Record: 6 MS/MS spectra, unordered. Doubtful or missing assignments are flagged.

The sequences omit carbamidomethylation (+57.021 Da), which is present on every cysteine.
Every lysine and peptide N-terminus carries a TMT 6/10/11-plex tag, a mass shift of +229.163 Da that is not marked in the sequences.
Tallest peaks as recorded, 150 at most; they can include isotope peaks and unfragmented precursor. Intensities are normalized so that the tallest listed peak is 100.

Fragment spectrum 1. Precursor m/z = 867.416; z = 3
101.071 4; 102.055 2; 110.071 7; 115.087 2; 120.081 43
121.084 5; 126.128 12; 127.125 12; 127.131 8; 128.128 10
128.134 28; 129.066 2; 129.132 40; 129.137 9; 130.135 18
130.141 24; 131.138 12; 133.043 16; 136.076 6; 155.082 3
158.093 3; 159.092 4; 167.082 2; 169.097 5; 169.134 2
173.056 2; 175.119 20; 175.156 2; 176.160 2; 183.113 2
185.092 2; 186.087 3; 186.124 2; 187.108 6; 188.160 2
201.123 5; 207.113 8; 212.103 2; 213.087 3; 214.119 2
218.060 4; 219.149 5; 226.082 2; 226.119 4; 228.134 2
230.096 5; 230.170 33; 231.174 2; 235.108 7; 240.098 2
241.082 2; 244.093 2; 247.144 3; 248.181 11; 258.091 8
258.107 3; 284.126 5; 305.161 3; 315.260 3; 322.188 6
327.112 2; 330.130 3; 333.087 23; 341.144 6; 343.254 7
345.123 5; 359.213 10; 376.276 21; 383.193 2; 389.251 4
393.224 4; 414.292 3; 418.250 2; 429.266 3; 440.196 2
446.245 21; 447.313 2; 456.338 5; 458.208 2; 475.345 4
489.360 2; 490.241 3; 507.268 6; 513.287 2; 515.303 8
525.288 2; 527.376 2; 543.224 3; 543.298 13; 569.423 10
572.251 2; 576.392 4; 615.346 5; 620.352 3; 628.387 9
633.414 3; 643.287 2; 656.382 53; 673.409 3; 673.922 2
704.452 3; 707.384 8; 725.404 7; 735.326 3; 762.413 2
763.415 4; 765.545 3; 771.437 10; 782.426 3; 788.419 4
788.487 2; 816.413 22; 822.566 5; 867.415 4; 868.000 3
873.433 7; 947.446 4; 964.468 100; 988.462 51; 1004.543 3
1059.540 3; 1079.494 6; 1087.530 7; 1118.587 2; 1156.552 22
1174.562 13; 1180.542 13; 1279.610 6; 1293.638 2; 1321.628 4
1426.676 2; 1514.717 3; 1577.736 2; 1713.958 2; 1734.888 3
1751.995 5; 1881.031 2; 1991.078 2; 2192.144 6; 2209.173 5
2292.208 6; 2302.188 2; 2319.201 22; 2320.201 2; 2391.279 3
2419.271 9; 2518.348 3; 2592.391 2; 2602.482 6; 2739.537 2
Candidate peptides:
- ESPLCGDVSFVTDPCSLNAFR (99%)
Formula: C109[13C]4H175N28[15N]O37S2
Calculated mass: 2599.2250 Da
Share of listed intensity explained: 73%
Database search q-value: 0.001
Taxon: Homo sapiens
Measured neutral mass: 2599.226 Da
Residues whose order the peaks leave open: P14-C15
Assigned peaks: 102.055 (E immonium), 120.081 (F immonium), 121.084 (F immonium iso1), 126.128 (reporter), 127.125 (reporter), 127.131 (reporter), 128.128 (reporter), 128.134 (reporter), 129.132 (reporter), 129.137 (reporter), 130.135 (reporter), 130.141 (reporter), 131.138 (reporter), 133.043 (C(cam) immonium), 158.093 (y1-NH3), 167.082 (SP-H2O internal), 169.097 (VS-H2O internal), 173.056 (GD internal), 175.119 (y1), 183.113 (VT-H2O internal), 185.092 (SP internal), 186.087 (NA internal), 187.108 (VS internal), 201.123 (VT internal), 207.113 (SF-CO internal), 213.087 (DP internal), 218.060 (CG internal), 219.149 (FV-CO internal), 228.134 (LN internal), 230.096 (PC-CO internal), 230.170 (whole tag), 231.174 (whole tag iso1), 235.108 (SF internal), 247.144 (FV internal), 258.091 (PC internal), 305.161 (y2-NH3), 322.188 (y2), 327.112 (PCS-H2O internal), 333.087 (CGD internal), 345.123 (PCS internal), 359.213 (b1), 393.224 (y3), 418.250 (a2), 446.245 (b2), 458.208 (SPLC internal), 490.241 (y4-NH3), 507.268 (y4), 515.303 (a3), 525.288 (b3-H2O), 543.224 (PLCGD internal), 543.298 (b3), 572.251 (PCSLN internal), 620.352 (y5), 628.387 (a4), 643.287 (PCSLNA internal), 656.382 (b4), 707.384 (y6), 788.419 (a5), 816.413 (b5), 867.415 (p+++), 873.433 (b6), 947.446 (y8-NH3), 964.468 (y8), 988.462 (b7), 1059.540 (a8), 1079.494 (y9), 1087.530 (b8), 1156.552 (b9-H2O), 1174.562 (b9), 1180.542 (y10), 1279.610 (y11), 1293.638 (a10), 1321.628 (b10), 1426.676 (y12)

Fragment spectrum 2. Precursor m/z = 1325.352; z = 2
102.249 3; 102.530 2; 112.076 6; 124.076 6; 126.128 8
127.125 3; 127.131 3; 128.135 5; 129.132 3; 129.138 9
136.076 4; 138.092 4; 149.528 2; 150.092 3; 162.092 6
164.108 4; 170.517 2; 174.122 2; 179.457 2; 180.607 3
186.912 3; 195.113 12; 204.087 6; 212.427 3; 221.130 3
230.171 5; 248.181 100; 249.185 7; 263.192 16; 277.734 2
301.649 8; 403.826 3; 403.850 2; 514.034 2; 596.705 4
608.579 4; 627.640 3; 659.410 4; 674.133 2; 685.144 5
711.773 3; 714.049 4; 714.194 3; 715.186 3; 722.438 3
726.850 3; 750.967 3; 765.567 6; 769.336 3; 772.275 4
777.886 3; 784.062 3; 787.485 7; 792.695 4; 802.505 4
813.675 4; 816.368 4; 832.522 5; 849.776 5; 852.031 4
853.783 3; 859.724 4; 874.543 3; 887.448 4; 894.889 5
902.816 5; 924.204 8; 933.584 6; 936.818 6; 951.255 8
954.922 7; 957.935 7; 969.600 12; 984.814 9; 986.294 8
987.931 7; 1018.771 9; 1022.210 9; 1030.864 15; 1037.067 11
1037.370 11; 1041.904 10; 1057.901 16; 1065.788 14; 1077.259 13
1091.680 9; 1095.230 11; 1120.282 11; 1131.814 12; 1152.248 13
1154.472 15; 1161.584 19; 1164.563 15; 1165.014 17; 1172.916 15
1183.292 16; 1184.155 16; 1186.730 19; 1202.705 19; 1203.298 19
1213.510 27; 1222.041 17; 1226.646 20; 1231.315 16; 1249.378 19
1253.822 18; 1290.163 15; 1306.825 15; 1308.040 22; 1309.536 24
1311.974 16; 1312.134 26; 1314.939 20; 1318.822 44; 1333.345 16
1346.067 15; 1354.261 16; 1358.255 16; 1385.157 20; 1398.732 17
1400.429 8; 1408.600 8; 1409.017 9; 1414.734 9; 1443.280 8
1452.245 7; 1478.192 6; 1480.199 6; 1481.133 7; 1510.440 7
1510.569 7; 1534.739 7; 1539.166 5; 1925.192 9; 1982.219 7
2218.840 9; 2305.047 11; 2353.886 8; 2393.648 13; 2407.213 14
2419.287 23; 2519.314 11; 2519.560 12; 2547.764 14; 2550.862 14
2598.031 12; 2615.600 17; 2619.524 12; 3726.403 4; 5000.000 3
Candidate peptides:
- AAMLKDNKKPFIK (60%)
Measured neutral mass: 2648.689 Da
Assigned peaks: 126.128 (reporter), 127.125 (reporter), 127.131 (reporter), 128.135 (reporter), 129.132 (reporter), 129.138 (reporter), 230.171 (whole tag), 1202.705 (b7)

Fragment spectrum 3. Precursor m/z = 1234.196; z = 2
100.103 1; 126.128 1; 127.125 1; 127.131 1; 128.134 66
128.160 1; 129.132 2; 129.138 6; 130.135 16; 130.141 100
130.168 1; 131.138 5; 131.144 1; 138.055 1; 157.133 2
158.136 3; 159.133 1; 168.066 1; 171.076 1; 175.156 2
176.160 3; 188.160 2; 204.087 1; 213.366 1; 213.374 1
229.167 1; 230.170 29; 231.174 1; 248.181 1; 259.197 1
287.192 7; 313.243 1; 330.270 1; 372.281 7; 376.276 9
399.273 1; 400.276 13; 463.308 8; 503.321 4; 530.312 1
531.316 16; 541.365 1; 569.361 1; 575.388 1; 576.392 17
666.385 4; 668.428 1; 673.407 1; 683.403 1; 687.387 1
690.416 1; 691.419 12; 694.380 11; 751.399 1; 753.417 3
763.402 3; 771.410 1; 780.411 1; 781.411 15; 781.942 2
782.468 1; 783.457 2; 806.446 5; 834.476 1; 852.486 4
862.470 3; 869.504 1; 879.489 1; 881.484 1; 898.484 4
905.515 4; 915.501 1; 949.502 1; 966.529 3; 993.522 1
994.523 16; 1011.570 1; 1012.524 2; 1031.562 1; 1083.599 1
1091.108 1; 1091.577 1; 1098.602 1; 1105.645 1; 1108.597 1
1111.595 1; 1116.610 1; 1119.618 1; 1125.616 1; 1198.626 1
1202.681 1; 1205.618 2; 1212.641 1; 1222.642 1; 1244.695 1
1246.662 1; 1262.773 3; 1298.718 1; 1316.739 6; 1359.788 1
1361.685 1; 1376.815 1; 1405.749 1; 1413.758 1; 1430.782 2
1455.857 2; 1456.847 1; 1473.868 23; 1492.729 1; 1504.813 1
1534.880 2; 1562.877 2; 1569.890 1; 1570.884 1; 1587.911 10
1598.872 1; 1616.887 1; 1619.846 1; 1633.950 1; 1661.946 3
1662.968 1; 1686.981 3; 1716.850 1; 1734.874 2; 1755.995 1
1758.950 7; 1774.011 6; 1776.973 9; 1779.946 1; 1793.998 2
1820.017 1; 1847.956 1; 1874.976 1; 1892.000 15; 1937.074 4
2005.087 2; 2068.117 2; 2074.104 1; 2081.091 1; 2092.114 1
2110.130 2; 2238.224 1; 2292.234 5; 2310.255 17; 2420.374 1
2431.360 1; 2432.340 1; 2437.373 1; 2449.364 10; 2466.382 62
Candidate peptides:
- GLMYSVNPNKVDDLSK (99%)
Formula: C101[13C]12H186N23[15N]3O32S
Calculated mass: 2466.3761 Da
Share of listed intensity explained: 75%
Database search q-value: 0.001
Taxon: Homo sapiens
Measured neutral mass: 2466.377 Da
Residues whose order the peaks leave open: none
Assigned peaks: 126.128 (reporter), 127.125 (reporter), 127.131 (reporter), 128.134 (reporter), 129.132 (reporter), 129.138 (reporter), 130.135 (reporter), 130.141 (reporter), 131.138 (reporter), 131.144 (reporter), 230.170 (whole tag), 231.174 (whole tag iso1), 259.197 (a1), 287.192 (b1), 372.281 (a2), 376.276 (y1), 400.276 (b2), 463.308 (y2), 503.321 (a3), 531.316 (b3), 569.361 (PNK internal), 576.392 (y3), 666.385 (a4), 668.428 (PNKV internal), 673.407 (y4-H2O), 683.403 (NPNK internal), 687.387 (KVDD internal), 691.419 (y4), 694.380 (b4), 753.417 (a5), 763.402 (b5-H2O), 781.411 (b5), 781.942 (b10++), 783.457 (PNKVD internal), 806.446 (y5), 862.470 (b6-H2O), 898.484 (PNKVDD internal), 905.515 (y6), 966.529 (a7), 994.523 (b7), 1091.108 (y15++), 1091.577 (b8), 1205.618 (b9), 1262.773 (y7), 1359.788 (y8-NH3), 1376.815 (y8), 1455.857 (y9-H2O), 1473.868 (y9), 1534.880 (a10), 1562.877 (b10), 1569.890 (y10-H2O), 1570.884 (y10-H2O iso1), 1587.911 (y10), 1633.950 (a11), 1661.946 (b11), 1686.981 (y11), 1755.995 (y12-H2O), 1758.950 (b12-H2O), 1774.011 (y12), 1776.973 (b12), 1874.976 (b13-NH3), 1892.000 (b13), 1937.074 (y13), 2005.087 (b14), 2068.117 (y14), 2074.104 (b15-H2O), 2092.114 (b15)

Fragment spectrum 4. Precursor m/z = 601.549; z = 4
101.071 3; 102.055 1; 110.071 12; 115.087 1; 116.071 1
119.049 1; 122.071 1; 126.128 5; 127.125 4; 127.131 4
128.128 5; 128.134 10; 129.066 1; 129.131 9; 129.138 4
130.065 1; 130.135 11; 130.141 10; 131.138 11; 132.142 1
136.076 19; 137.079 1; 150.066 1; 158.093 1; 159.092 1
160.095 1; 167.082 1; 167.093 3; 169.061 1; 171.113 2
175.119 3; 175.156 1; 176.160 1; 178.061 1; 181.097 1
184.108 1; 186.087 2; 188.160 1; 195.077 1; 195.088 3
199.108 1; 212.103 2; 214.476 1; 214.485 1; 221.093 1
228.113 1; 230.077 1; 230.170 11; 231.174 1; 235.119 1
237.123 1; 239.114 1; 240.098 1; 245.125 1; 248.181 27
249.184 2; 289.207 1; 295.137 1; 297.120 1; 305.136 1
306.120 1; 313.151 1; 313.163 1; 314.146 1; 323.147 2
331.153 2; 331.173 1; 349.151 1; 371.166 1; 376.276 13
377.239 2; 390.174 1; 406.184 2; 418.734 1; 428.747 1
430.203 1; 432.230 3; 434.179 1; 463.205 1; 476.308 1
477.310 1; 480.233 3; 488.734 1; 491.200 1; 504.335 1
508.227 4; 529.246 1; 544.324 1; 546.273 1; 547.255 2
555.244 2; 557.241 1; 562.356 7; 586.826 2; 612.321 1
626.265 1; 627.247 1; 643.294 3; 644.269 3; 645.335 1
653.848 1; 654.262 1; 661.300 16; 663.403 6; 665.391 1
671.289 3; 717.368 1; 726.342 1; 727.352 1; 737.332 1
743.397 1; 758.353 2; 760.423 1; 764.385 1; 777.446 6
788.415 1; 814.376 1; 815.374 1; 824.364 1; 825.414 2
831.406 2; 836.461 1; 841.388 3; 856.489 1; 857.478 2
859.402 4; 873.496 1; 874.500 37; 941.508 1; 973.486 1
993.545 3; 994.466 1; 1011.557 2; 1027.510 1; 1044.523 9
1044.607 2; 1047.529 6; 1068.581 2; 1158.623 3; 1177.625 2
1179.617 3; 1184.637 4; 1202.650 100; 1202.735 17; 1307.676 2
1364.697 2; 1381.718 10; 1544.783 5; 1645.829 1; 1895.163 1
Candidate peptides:
- NDSDPTYGQQGHPNTWK (99%)
Formula: C99[13C]8H157N27[15N]2O34
Calculated mass: 2402.1657 Da
Share of listed intensity explained: 51%
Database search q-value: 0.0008
Taxon: Homo sapiens
Measured neutral mass: 2402.167 Da
Residues whose order the peaks leave open: N1-S3, G8-Q10
Assigned peaks: 101.071 (Q immonium), 110.071 (H immonium), 126.128 (reporter), 127.125 (reporter), 127.131 (reporter), 128.128 (reporter), 128.134 (reporter), 129.131 (reporter), 129.138 (reporter), 130.135 (reporter), 130.141 (reporter), 131.138 (reporter), 132.142 (reporter iso1), 136.076 (Y immonium), 137.079 (Y immonium iso1), 159.092 (W immonium), 230.170 (whole tag), 231.174 (whole tag iso1), 313.151 (PNT internal), 314.146 (GQQ internal), 323.147 (QGH internal), 349.151 (YGQ internal), 371.166 (GQQG internal), 376.276 (y1), 406.184 (GHPN internal), 428.747 (y5-H2O++), 529.246 (b3-NH3), 546.273 (b3), 547.255 (PTYGQ internal), 562.356 (y2), 643.294 (b4-H2O), 644.269 (b4-NH3), 653.848 (y9-H2O++), 661.300 (b4), 663.403 (y3), 758.353 (b5), 760.423 (y4-NH3), 764.385 (y11-NH3++), 777.446 (y4), 831.406 (a6), 841.388 (b6-H2O), 856.489 (y5-H2O), 857.478 (y5-NH3), 859.402 (b6), 874.500 (y5), 993.545 (y6-H2O), 1011.557 (y6), 1068.581 (y7), 1179.617 (y8-NH3), 1307.676 (y9-NH3), 1364.697 (y10-NH3), 1381.718 (y10), 1544.783 (y11), 1645.829 (y12)

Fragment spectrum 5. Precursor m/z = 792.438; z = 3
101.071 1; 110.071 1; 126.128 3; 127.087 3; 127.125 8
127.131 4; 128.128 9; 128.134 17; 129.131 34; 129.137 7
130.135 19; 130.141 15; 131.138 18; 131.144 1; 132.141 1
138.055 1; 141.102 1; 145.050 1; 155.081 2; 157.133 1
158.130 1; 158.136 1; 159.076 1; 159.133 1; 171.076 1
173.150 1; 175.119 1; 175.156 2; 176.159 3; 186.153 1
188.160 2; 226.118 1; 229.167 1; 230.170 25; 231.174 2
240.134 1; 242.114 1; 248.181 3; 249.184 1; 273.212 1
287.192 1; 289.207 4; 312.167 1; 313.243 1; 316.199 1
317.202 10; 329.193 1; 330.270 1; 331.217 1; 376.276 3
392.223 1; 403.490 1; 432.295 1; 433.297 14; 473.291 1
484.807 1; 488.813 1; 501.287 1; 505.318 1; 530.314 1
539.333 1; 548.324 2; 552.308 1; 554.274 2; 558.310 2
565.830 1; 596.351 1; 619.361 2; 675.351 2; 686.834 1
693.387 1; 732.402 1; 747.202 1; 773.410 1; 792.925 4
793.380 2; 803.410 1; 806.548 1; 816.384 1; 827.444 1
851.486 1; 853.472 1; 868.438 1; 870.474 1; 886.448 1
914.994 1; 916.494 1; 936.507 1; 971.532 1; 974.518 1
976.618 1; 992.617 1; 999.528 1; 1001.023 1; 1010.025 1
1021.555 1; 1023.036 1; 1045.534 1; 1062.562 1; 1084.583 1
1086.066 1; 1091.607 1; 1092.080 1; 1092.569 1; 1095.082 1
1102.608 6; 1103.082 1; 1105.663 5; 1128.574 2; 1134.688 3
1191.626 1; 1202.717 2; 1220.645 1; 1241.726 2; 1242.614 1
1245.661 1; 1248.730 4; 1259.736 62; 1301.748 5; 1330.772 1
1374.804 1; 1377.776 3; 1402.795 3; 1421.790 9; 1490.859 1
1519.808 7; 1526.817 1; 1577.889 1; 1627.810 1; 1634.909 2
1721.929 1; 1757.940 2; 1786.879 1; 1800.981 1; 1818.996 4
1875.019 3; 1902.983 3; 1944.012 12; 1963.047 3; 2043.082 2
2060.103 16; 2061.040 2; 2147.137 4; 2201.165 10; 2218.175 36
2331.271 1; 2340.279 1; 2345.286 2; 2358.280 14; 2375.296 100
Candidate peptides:
- TTQDQLEKPQNEEK (90%)
Formula: C93[13C]12H174N23[15N]3O35
Calculated mass: 2374.2949 Da
Share of listed intensity explained: 45%
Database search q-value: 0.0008
Taxon: Homo sapiens
Measured neutral mass: 2374.292 Da
Residues whose order the peaks leave open: T2-D4, P9-E12
Assigned peaks: 101.071 (Q immonium), 126.128 (reporter), 127.125 (reporter), 127.131 (reporter), 128.128 (reporter), 128.134 (reporter), 129.131 (reporter), 129.137 (reporter), 130.135 (reporter), 130.141 (reporter), 131.138 (reporter), 131.144 (reporter), 132.141 (reporter iso1), 230.170 (whole tag), 231.174 (whole tag iso1), 331.217 (b1), 376.276 (y1), 505.318 (y2), 675.351 (b4), 693.387 (b8-NH3++), 803.410 (b5), 916.494 (b6), 1045.534 (b7), 1330.772 (y7), 1374.804 (a8), 1402.795 (b8), 2375.296 (p)

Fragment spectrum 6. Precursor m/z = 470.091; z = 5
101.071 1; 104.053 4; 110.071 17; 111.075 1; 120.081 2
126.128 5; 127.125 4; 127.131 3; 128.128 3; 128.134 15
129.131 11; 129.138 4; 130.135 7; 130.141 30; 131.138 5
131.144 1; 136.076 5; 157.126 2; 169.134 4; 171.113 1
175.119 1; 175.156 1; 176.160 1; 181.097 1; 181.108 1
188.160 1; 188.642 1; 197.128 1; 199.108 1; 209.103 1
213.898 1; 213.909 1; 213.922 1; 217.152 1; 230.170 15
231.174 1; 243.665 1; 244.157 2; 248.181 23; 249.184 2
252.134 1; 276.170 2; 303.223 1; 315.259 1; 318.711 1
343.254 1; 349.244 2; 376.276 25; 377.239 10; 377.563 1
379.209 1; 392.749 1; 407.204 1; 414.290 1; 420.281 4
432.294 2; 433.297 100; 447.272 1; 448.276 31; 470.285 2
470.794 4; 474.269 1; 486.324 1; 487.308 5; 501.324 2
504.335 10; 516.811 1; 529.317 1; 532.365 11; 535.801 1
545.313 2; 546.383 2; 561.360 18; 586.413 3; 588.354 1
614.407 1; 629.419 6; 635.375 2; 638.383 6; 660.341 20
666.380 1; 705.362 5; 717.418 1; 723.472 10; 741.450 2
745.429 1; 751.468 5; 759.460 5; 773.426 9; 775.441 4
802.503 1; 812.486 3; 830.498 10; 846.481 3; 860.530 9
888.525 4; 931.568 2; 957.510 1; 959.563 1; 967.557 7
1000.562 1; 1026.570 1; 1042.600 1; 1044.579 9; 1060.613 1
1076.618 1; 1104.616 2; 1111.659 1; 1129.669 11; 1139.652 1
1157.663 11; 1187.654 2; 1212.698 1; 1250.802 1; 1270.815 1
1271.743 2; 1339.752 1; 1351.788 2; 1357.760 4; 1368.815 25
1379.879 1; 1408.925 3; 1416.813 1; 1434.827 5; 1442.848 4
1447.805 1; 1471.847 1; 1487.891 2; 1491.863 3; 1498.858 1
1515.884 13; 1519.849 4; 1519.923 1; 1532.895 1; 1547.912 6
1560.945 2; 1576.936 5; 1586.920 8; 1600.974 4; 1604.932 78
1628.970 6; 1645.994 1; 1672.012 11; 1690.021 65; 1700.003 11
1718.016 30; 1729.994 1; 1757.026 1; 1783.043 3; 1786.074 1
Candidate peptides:
- RLHPYKDFIATLGK (98%)
Formula: C102[13C]12H183N24[15N]3O25
Calculated mass: 2345.4192 Da
Share of listed intensity explained: 38%
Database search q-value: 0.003
Taxon: Homo sapiens
Measured neutral mass: 2345.419 Da
Residues whose order the peaks leave open: R1-H3, P4-D7
Assigned peaks: 110.071 (H immonium), 111.075 (H immonium iso1), 120.081 (F immonium), 126.128 (reporter), 127.125 (reporter), 127.131 (reporter), 128.128 (reporter), 128.134 (reporter), 129.131 (reporter), 129.138 (reporter), 130.135 (reporter), 130.141 (reporter), 131.138 (reporter), 131.144 (reporter), 136.076 (Y immonium), 188.642 (y1++), 217.152 (y2++), 230.170 (whole tag), 231.174 (whole tag iso1), 318.711 (b3++), 376.276 (y1), 433.297 (y2), 546.383 (y3), 629.419 (y4-H2O), 1076.618 (y8-NH3), 1351.788 (b7-NH3), 1368.815 (b7), 1487.891 (a8), 1498.858 (b8-NH3), 1515.884 (b8), 1600.974 (a9), 1628.970 (b9), 1672.012 (a10), 1700.003 (b10), 1783.043 (b11-H2O)

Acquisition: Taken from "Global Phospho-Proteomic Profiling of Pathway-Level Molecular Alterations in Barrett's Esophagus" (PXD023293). Taxonomy: Homo sapiens. Enzymatic digestion was performed using trypsin. Acquisition was done on Q Exactive HF-X. Fragments with a clear isotope pattern were recalculated as singly charged ions.